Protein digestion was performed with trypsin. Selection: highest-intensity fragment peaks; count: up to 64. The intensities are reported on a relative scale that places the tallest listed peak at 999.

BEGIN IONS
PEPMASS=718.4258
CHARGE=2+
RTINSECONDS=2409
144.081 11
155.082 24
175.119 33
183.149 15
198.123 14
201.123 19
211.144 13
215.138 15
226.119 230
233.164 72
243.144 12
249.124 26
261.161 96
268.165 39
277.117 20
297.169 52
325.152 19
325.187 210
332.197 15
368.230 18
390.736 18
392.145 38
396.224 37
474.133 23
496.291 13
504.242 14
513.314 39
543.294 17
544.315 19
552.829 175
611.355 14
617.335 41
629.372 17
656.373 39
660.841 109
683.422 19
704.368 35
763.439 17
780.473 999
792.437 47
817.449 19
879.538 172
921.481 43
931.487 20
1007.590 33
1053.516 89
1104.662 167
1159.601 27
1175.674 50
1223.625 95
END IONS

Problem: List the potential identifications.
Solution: LFAPQVPVAPLQR
Confidence in the match: 99%

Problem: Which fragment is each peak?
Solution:
y1: 175.119
internal PL-CO: 183.149
internal PQ-CO: 198.123
internal PL: 211.144
internal PQ: 226.119
a2: 233.164
b2: 261.161
internal PVA: 268.165
internal PQV: 325.187
b3: 332.197
y7(2+): 390.736
internal APQV: 396.224
y4-NH3: 496.291
y4: 513.314
y10-NH3(2+): 544.315
y10(2+): 552.829
b6: 656.373
y6: 683.422
y7-NH3: 763.439
y7: 780.473
y8: 879.538
y9: 1007.590
y10: 1104.662
y11: 1175.674

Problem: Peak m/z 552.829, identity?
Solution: m/z 552.829 is assigned as y10(2+), that is, the last 10 residues (PQVPVAPLQR), charge 2+.